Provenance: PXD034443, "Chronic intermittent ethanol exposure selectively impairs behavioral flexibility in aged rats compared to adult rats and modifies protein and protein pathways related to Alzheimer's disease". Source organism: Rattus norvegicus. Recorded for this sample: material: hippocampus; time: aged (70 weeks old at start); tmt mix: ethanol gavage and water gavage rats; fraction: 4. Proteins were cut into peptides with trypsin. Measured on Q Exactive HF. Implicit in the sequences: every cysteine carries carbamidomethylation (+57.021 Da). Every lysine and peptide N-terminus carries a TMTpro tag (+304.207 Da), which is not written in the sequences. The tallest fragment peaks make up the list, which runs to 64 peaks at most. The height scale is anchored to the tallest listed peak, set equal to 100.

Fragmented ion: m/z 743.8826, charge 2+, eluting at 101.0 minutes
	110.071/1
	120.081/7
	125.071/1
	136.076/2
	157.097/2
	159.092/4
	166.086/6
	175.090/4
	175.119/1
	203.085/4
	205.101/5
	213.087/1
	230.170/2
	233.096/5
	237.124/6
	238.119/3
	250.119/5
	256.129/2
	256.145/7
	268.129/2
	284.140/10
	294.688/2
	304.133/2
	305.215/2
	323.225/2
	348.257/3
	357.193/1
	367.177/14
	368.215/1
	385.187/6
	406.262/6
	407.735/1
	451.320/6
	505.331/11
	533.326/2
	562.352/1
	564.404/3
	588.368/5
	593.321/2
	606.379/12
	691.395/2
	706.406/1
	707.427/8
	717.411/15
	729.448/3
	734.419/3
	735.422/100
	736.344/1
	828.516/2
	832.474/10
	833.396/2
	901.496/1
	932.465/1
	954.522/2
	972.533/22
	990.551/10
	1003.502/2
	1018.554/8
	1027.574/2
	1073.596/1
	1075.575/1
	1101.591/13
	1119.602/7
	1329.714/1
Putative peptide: TVTEPWTMAF (secure)
Theoretical neutral mass: 1485.7498 Da; Bond coverage: 9 of 9; Protein match: Cap-specific mRNA (nucleoside-2'-O-)-methyltransferase 1 (Cmtr1, Q5U2Z5); Position in protein: 752-761; Protein's organism: Rattus norvegicus; Neutral mass: 1485.751 Da; Peptide ends: one end was not made by the enzyme; Stretches of unproven order: none
What each peak is:
735.42 → b4
717.41 → b4-H2O
367.18 → int(PWT-H2O)
1101.59 → b7-H2O
606.38 → b3
505.33 → b2
832.47 → b5
284.14 → int(PW)
1018.55 → b6
707.43 → a4
1119.60 → b7
256.15 → int(PW-CO)
120.08 → immonium F
385.19 → int(PWT)
406.26 → b1
237.12 → y2
166.09 → y1
588.37 → b3-H2O
205.10 → int(TM-CO)
233.10 → int(TM)
159.09 → immonium W
203.09 → int(MA)
175.09 → int(MA-CO)
305.22 → whole tag
304.13 → int(TMA)